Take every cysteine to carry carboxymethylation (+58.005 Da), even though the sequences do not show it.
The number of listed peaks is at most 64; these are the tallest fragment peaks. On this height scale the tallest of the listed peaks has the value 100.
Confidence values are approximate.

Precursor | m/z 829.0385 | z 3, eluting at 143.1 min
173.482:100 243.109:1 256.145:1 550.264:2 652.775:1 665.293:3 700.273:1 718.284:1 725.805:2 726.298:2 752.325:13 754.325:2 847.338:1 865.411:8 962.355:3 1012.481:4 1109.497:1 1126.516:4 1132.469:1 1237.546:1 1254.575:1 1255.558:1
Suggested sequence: GLPWSCSVEDVQNFLSDCTIR, 90%
Modified residues: only the fixed ones; Share of listed intensity explained: 26%; Measured neutral mass: 2484.094 Da; Stretches of unproven order: G1-D10, C18-R21
Fragment matches: {"550.264": "y4", "665.293": "y5", "718.284": "PWSCSV internal", "752.325": "y6", "865.411": "y7", "1012.481": "y8", "1109.497": "y9-NH3", "1126.516": "y9", "1132.469": "b10", "1237.546": "y10-NH3", "1254.575": "y10"}

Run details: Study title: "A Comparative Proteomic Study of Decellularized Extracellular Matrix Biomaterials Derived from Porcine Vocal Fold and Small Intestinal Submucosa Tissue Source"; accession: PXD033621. The sample is from Sus scrofa. Recorded for this sample: material: vocal fold; treatment: decellularized. Enzyme used for proteolysis: trypsin. The measurements were made on Orbitrap Fusion.